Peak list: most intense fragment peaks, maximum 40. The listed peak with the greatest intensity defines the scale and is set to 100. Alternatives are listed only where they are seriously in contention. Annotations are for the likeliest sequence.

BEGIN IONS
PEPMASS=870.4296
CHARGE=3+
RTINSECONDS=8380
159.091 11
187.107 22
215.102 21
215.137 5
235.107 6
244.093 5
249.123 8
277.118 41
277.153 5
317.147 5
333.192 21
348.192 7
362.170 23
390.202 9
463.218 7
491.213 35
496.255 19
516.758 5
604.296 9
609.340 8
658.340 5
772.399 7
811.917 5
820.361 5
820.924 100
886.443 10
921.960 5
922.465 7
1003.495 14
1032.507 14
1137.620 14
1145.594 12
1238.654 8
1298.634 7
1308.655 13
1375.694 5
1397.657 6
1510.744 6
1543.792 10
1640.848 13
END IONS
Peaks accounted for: 159.091 imm(W) | 187.107 a2 | 215.102 b2 | 235.107 internal-YA | 249.123 internal-FE-CO | 277.118 internal-FE | 277.153 internal-IY | 333.192 y2 | 348.192 internal-IYA | 362.170 b3 | 390.202 internal-FEI | 463.218 a4 | 491.213 b4 | 496.255 y3 | 604.296 b5 | 609.340 y4 | 772.399 y13++ | 811.917 y14-H2O++ | 820.924 y14++ | 886.443 y15++ | 921.960 y16++ | 922.465 y16++ iso1 | 1003.495 y17++ | 1375.694 y11 | 1543.792 y13 | 1640.848 y14
Rank 1: DVFEIYAMPPAHTNSDLVIYWK [0.99]
Intensity explained: 80%
Backbone bonds with an ion: 12 of 21
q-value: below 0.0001
Source protein: Beta lactamase (cphA2, O67103)
Residues: 168-189
Organism: Aquifex aeolicus
Neutral mass: 2608.267 Da

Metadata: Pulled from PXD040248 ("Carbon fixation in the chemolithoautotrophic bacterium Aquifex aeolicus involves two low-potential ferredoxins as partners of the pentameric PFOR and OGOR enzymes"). The sample was obtained from Aquifex aeolicus. The sample: strain: VF5; material: cells; medium: SME mineral medium with thiosulfate under H2/CO2; time: late exponential phase; extract: total protein extract (5% SDS), S-Trap digestion. The proteins underwent trypsin digestion. MS2 spectra: HCD, acquired on Q Exactive.